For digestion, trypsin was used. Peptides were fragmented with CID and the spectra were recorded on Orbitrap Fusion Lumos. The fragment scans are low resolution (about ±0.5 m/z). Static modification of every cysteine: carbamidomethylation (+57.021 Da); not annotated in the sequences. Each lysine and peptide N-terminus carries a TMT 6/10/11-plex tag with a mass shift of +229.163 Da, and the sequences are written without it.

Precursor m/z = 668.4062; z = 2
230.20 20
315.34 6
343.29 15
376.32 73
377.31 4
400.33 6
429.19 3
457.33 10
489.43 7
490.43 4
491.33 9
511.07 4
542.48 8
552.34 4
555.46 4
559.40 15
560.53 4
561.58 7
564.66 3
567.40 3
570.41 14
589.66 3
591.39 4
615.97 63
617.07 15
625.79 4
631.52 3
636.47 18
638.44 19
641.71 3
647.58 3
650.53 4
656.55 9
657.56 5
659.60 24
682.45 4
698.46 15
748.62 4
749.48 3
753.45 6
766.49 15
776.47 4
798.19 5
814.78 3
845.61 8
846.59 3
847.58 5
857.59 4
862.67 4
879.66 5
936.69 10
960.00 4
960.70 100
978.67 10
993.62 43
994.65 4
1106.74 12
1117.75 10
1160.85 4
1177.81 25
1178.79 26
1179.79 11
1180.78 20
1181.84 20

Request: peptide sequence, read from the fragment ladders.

With a charge of 2+, the precursor at m/z 668.4062 amounts to 1334.798 Da as a neutral molecule.

y series, reading in from the C-terminus, initial value water plus a proton (19.018):
y1 376.32: +357.30 = K(+229.16)
y2 491.33: +115.01 = D
y3 638.44: +147.11 = F
y4 766.49: +128.05 = Q
y5 879.66: +113.17 = L/I
y6 936.69: +57.03 = G
y7 993.62: +56.93 = G
How far from the last y ion to MH+? 342.19 = L/I with the terminal +229.16

b series, read from the N-terminus, beginning at a proton (1.007):
b1 343.29: +342.28 = L/I with the terminal +229.16
b2 400.33: +57.04 = G
b3 457.33: +57.00 = G
b4 570.41: +113.08 = L/I
b5 698.46: +128.05 = Q
b6 845.61: +147.15 = F
b7 960.70: +115.09 = D
The whole peptide (MH+ - H2O) lies 357.09 above the last b ion, matching K(+229.16)

The spectrum is assigned to LGGLQFDK, calculated mass 1334.796 Da. The ladders do not distinguish L from I.

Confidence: 0.99
Ions assigned: 376.32 [y1+]; 491.33 [y2+]; 638.44 [y3+]; 766.49 [y4+]; 879.66 [y5+]; 936.69 [y6+]; 993.62 [y7+]; 343.29 [b1+]; 400.33 [b2+]; 457.33 [b3+]; 570.41 [b4+]; 698.46 [b5+]; 845.61 [b6+]; 960.70 [b7+]; 552.34 [b4-H2O+]; 315.34 [a1+]; 542.48 [a4+]; 659.60 [p-H2O++]; 377.31 [y1+ 13C]; 846.59 [b6+ 13C]; 994.65 [y7+ 13C]